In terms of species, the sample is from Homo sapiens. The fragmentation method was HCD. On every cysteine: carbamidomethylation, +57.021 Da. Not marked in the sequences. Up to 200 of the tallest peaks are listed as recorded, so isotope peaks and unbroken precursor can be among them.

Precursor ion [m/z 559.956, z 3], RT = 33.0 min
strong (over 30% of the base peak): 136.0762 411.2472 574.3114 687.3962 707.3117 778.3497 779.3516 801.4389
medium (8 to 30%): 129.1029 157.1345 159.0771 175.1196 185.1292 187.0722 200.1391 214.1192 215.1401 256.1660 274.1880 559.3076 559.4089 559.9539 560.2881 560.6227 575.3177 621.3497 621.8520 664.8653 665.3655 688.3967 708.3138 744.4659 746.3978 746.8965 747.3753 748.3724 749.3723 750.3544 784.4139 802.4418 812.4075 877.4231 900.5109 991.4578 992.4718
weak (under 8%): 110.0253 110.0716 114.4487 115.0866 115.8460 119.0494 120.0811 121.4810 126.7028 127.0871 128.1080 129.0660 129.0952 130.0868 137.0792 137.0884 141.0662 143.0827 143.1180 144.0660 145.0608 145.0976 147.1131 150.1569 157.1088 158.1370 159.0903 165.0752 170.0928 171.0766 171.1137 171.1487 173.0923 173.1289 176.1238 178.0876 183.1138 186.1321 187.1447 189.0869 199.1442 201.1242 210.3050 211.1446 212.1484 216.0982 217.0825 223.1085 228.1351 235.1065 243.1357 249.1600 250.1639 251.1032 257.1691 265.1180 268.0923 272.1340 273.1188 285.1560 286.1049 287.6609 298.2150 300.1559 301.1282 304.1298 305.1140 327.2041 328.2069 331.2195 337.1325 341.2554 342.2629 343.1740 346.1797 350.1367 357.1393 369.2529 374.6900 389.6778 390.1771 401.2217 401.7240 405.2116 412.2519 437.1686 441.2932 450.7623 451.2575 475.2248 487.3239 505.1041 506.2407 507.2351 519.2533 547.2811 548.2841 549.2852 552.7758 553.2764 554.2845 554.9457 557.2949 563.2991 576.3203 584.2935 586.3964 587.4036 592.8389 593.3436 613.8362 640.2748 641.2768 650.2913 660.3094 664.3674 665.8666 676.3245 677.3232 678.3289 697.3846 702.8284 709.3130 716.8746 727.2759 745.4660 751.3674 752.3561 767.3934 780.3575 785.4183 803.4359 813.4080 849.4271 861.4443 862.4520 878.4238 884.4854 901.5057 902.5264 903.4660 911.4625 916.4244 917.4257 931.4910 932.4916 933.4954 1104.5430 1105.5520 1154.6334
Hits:
- RDAYSGGAVNLYHVR, 99%
Mods: none; Theoretical neutral mass: 1676.8383 Da; Taxon: Homo sapiens; Measured neutral mass: 1676.846 Da; Order taken from the database: R1-D2, S5-G6
Matched peaks: 110.07 (Imm-H), 129.07 (int. GA), 136.08 (Imm-Y), 137.08 (Imm-Y M+1), 143.12 (int. AV-CO), 145.06 (int. SG), 157.11 (y1-H2O), 159.08 (int. DA-CO), 171.11 (int. AV), 175.12 (y1), 176.12 (y1 M+1), 187.07 (int. DA), 200.14 (int. NL-CO), 214.12 (int. VN), 223.11 (int. YS-CO), 228.14 (int. NL), 235.11 (int. AY), 251.10 (int. YS), 272.13 (b2), 273.12 (int. SGGA), 274.19 (y2), 285.16 (int. AVN), 287.66 (y4^2), 301.13 (int. YH), 327.20 (int. VNL), 343.17 (b3), 350.14 (int. DAY), 389.68 (b8^2), 390.18 (b8^2 M+1), 401.22 (y6^2), 401.72 (y6^2 M+1), 411.25 (y3), 412.25 (y3 M+1), 437.17 (int. DAYS), 450.76 (y7^2), 506.24 (b4), 552.78 (b11^2), 553.28 (b11^2 M+1), 554.28 (p-NH3^3), 559.95 (p^3), 560.29 (p^3 M+1), 560.62 (p^3 M+2), 574.31 (y4), 575.32 (y4 M+1), 576.32 (y4 M+2), 650.29 (b6), 687.40 (y5), 688.40 (y5 M+1), 707.31 (b7), 708.31 (b7 M+1), 709.31 (b7 M+2), 750.35 (a8), 778.35 (b8), 779.35 (b8 M+1), 780.36 (b8 M+2), 784.41 (y6-NH3), 785.42 (y6-NH3 M+1), 801.44 (y6), 802.44 (y6 M+1), 849.43 (a9), 877.42 (b9), 878.42 (b9 M+1), 900.51 (y7), 991.46 (b10), 1104.54 (b11), 1105.55 (b11 M+1)